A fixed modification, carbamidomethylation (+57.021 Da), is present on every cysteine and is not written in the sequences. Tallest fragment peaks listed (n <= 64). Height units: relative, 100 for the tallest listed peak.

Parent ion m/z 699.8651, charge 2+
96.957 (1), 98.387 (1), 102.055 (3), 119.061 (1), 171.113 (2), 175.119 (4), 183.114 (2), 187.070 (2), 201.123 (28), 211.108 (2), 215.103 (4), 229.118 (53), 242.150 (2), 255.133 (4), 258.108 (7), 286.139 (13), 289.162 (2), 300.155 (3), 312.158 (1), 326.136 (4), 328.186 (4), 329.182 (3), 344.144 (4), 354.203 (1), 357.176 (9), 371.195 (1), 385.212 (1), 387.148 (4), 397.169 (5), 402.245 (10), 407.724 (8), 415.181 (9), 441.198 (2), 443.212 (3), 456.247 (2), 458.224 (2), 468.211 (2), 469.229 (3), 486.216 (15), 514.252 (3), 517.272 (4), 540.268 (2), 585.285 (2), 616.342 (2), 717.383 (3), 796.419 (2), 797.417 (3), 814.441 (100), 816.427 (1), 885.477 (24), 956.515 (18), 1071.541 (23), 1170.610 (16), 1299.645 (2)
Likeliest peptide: VEVDAAPTVDLNR, 99%
PTMs: none; Chemical formula: C59H99N17O22; Calculated monoisotopic mass: 1397.7151 Da; Precursor mass error: +0.4 ppm; Explained intensity: 85%; Bonds covered: 12 of 12; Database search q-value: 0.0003; Protein match: Keratin, type I cuticular Ha1 (KRT31, Q15323); Residues: 211-223; Termini: one end was not made by the enzyme
Annotation:
- y1, 175.12
- y2, 289.16
- y3, 402.25
- y4, 517.27
- y5, 616.34
- y6, 717.38
- y7, 814.44
- y7++, 407.72
- y8, 885.48
- y9, 956.52
- y10, 1071.54
- y11, 1170.61
- y12, 1299.65
- b2, 229.12
- b3, 328.19
- b4, 443.21
- b5, 514.25
- b6, 585.29
- y7-NH3, 797.42
- b2-H2O, 211.11
- a2, 201.12
- int(DA), 187.07
- int(VD), 215.10
- int(DAA), 258.11
- int(VDA), 286.14
- int(EVD-H2O), 326.14
- int(EVD), 344.14
- int(VDAA), 357.18
- int(EVDA), 415.18
- imm E, 102.06

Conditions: The sample was taken from Homo sapiens. Proteolysis was carried out with trypsin. Measured on Q Exactive (HCD).